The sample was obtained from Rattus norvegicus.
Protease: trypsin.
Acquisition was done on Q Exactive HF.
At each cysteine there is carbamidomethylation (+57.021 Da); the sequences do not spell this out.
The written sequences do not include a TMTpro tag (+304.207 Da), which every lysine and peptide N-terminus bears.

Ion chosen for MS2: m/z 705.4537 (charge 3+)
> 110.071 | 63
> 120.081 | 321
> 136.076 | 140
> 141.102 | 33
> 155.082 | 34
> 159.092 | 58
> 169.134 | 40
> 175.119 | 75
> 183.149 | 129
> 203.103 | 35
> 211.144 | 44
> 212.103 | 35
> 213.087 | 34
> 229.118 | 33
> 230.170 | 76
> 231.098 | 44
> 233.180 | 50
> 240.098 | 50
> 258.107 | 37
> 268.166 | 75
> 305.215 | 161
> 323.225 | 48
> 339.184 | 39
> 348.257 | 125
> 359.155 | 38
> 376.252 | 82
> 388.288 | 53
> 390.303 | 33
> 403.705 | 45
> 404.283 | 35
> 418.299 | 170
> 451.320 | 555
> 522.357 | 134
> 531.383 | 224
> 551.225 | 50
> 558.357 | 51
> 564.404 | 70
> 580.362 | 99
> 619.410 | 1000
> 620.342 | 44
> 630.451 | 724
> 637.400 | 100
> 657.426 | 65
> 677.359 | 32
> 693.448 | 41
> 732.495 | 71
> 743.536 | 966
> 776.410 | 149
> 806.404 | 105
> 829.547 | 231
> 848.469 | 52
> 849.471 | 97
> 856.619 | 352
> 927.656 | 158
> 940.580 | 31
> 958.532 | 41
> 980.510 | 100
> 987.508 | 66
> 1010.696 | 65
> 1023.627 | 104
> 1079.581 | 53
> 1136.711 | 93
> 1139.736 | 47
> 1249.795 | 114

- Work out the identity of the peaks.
  451.320: y1
522.357: y2
619.410: y3
732.495: y4
829.547: y5
418.299: b1
531.383: b2
630.451: b3
743.536: b4
856.619: b5
927.656: b6
940.580: y6-NH3
1010.696: b7-H2O
1139.736: b8-H2O
390.303: a1
183.149: int(PL-CO)
203.103: int(TE-CO)
211.144: int(PL)
213.087: int(TE-H2O)
231.098: int(TE)
240.098: int(EQ-H2O)
258.107: int(EQ)
359.155: int(TEQ)
305.215: intact tag

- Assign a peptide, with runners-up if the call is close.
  {"LLVILATEQPLPAK": "near certain"}

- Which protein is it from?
  Nucleotide exchange factor SIL1 (Sil1, Q6P6S4), residues 277 to 290.

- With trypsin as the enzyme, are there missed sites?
  Count: 0.

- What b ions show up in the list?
  b1, b2, b3, b4, b5 and b6.

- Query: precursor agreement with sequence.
  The calculated m/z is 705.4530, so the error is +1.0 ppm.